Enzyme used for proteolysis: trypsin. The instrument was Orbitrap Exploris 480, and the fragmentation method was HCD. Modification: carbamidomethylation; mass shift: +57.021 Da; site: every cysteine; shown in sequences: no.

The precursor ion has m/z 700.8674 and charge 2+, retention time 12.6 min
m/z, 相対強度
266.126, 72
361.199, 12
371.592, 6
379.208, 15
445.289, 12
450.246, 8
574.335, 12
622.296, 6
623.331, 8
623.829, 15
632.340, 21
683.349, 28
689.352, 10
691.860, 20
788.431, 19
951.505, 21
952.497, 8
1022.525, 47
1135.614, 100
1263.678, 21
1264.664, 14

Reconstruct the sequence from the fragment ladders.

Precursor record: m/z 700.8674 | charge 2+ | neutral mass 1399.720 Da.

y ions, from the C-terminus, starting at water plus a proton (19.018):
y? 445.289: +426.271 = residues left unassigned
y? 574.335: +129.046 = E
y? 689.352: +115.017 = D
y? 788.431: +99.079 = V
y? 951.505: +163.074 = Y
y? 1022.525: +71.020 = A
y? 1135.614: +113.089 = L/I
y? 1263.678: +128.064 = Q
Going from the last y ion to the whole peptide (MH+): 137.05 = H

Here is the b series, read from the N-terminus and starting from a proton (1.007):
b2 266.126: +265.119 = possibly H + Q (order not shown)
b3 379.208: +113.082 = L/I
b4 450.246: +71.038 = A

Combined: HQLAYVDE<gap 426.271>. These steps give only the mass of each gap. Mass does not tell L from I, so L stands for either.

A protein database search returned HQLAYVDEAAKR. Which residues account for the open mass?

426.271: AAKR, 426.270 by calculation
The peptide's calculated mass is 1399.721 Da.

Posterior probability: 99%
Ions assigned: b2 = 266.126, b3-H2O = 361.199, b3 = 379.208, y4 = 445.289, b4 = 450.246, y5 = 574.335, y11-H2O^2+ = 623.331, y11-NH3^2+ = 623.829, y11^2+ = 632.340, y6 = 689.352, precursor-H2O^2+ = 691.860, y7 = 788.431, y8 = 951.505, y9 = 1022.525, y10 = 1135.614, y11 = 1263.678